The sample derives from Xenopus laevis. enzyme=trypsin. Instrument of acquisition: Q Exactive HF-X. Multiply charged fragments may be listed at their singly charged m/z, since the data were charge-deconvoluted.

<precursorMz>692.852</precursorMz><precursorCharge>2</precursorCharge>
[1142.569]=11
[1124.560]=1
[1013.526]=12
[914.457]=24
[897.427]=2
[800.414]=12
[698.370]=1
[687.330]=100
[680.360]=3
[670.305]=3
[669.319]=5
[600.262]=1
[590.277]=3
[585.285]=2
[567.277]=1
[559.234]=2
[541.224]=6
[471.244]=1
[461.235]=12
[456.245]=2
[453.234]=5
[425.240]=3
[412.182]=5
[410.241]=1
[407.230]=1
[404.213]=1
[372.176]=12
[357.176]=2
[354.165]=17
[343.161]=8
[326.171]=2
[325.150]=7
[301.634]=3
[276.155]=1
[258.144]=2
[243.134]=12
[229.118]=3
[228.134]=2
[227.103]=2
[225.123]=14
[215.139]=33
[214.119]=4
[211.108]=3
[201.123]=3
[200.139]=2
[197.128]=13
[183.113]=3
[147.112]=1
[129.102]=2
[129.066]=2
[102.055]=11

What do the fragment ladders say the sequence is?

The precursor, m/z 692.852 with charge state 2+, has neutral mass 1383.689 Da.

Start at 19.018 (water plus a proton) and follow the y series from the C-terminus:
y1 147.112: +128.094 = K
y2 276.155: +129.043 = E
y3 404.213: +128.058 = Q
y4 461.235: +57.022 = G
y5 590.277: +129.042 = E
y6 687.330: +97.053 = P
y7 800.414: +113.084 = L/I
y8 914.457: +114.043 = N
y9 1013.526: +99.069 = V
y10 1142.569: +129.043 = E
Last y -> MH+ (whole peptide): 242.13 = maybe E + L/I, or K + N; order not shown

Start at 1.007 (a proton) and follow the b series from the N-terminus:
b2 243.134: +242.127 = maybe E + L/I, or K + N; order not shown
b3 372.176: +129.042 = E
b4 471.244: +99.068 = V
b5 585.285: +114.041 = N
b6 698.370: +113.085 = L/I

These singly charged ions give only part of the sequence: [242.127]EVNLPEGQEK. Each L may be isoleucine.

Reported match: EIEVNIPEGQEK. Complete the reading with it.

The gap of 242.127 is EI, calculated 242.127.
Total: 1383.688 Da calculated, 1383.689 Da from the precursor.

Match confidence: 99%
Interpreted peaks: y1 147.112, y2 276.155, y3 404.213, y4 461.235, y5 590.277, y6 687.330, y7 800.414, y8 914.457, y9 1013.526, y10 1142.569, b2 243.134, b3 372.176, b4 471.244, b5 585.285, b6 698.370, y1-H2O 129.102, y2-H2O 258.144, y6-H2O 669.319, y6-NH3 670.305, y8-NH3 897.427, y10-H2O 1124.560, b2-H2O 225.123, b3-H2O 354.165, b4-H2O 453.234, b5-H2O 567.277, b6-H2O 680.360, a1 102.055, a2 215.139, int NI-CO 200.139, int EV-CO 201.123, int EV-H2O 211.108, int VN 214.119, int PE 227.103, int NI 228.134, int EV 229.118, int EVN-H2O 325.150, int EVN 343.161, int PEGQ 412.182, int IEVN 456.245, int PEGQE 541.224